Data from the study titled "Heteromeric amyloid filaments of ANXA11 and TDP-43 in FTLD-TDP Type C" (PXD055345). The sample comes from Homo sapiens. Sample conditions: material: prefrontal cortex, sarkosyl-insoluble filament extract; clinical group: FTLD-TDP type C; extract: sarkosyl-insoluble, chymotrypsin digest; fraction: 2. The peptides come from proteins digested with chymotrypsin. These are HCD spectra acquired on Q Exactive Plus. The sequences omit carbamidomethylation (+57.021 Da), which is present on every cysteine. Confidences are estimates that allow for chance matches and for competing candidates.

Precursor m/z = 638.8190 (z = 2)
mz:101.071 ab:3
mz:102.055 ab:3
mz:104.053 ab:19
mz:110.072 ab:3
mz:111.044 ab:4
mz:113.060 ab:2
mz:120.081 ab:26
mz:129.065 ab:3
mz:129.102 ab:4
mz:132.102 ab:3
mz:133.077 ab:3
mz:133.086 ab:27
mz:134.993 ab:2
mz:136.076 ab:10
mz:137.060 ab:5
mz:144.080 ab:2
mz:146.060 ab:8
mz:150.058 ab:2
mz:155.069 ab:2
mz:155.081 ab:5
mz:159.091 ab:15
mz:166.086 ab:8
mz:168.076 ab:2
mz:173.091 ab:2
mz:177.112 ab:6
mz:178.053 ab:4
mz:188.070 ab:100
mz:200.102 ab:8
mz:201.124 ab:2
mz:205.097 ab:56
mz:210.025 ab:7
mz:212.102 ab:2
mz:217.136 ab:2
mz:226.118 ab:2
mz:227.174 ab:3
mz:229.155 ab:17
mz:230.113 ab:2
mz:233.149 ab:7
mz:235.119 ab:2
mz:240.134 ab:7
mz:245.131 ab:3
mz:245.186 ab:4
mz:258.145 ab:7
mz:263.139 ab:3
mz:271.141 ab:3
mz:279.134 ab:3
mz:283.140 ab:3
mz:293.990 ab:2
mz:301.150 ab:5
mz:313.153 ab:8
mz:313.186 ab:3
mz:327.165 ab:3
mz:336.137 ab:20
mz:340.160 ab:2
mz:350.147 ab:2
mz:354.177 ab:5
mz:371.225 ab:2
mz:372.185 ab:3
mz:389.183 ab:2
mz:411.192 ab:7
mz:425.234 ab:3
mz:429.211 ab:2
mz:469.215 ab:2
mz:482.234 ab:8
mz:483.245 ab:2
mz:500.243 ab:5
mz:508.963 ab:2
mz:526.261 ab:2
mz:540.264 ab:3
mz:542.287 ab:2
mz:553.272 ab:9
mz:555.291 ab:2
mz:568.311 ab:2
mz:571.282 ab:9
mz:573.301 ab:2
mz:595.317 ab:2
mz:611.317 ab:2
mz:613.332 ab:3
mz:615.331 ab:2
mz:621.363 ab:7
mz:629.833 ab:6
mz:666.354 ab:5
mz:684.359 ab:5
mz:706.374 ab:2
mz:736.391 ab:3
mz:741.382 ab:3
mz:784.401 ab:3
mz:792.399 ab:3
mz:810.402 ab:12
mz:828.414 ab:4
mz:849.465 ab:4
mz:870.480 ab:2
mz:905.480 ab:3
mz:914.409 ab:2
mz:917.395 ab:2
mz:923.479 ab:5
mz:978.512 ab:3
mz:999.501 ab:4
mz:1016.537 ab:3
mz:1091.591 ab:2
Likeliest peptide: AGAATGAALGSLMW
Estimated probability: 99%
Next best: none found
PTMs: none
Chemical formula: C56H89N15O17S
Monoisotopic mass: 1275.6282 Da
Explained intensity: 38%
Bonds covered: 12 of 13
Protein: Pleckstrin homology domain-containing family B member 1 (PLEKHB1, Q9UF11)
Protein positions: 225-238
Measured neutral mass: 1275.623 Da
Order not fixed by the main ion series: A1-G2
What each peak is:
y(1) 205.097
y(2) 336.137
b(2) 129.065
b(3) 200.102
b(4) 271.141
b(5) 372.185
b(6) 429.211
b(7) 500.243
b(8) 571.282
b(9) 684.359
b(10) 741.382
b(11) 828.414
b(5)-H2O 354.177
b(6)-H2O 411.192
b(7)-H2O 482.234
b(8)-H2O 553.272
b(9)-H2O 666.354
b(11)-H2O 810.402
b(12)-H2O 923.479
a(2) 101.071
internal-ATG-H2O 212.102
internal-ATG 230.113
internal-LGS-H2O 240.134
internal-LGS 258.145
internal-GAAT 301.150
internal-GAAL 313.186
internal-LGSL 371.225
internal-GSLM 389.183
imm M 104.053
imm W 159.091